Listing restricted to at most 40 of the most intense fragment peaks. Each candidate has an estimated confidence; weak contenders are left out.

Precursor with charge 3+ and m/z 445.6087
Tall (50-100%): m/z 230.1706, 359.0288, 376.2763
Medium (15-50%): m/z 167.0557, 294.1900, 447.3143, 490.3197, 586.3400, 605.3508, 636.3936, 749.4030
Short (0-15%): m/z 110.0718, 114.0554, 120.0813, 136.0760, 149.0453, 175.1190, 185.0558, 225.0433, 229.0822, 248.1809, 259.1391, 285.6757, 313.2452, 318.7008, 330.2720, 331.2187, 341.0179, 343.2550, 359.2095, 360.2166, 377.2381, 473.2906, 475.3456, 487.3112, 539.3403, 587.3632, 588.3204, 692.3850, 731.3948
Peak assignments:
mz,ion
376.28,y1 +K(+229.16)
539.34,y2 +Y
636.39,y3 +P
318.70,y3^2
114.06,b1 +(+42.01)-A
229.08,b2 +D
586.34,b3 +K(+229.16)
136.08,Imm-Y
230.17,cleaved tag
Top candidate: (+42.01)-ADK(+229.16)LPYK(+229.16)
Assignment confidence: confident
Close rivals: nothing close
Modifications: acetylation on the N-terminus, a TMT 6/10/11-plex tag on K3 and a TMT 6/10/11-plex tag on K7 | Chemical formula: C57[13C]8H105N11[15N]2O16 | Calculated monoisotopic mass: 1333.8011 Da | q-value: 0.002 | Protein's organism: Rattus norvegicus

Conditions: The sample was taken from Rattus norvegicus. Experimental condition: material: adenohypophysis; multiplexed conditions: negative control and GnRH (gonadorelin) treated. Cleaved with trypsin. How were the spectra acquired? On Q Exactive HF, using HCD.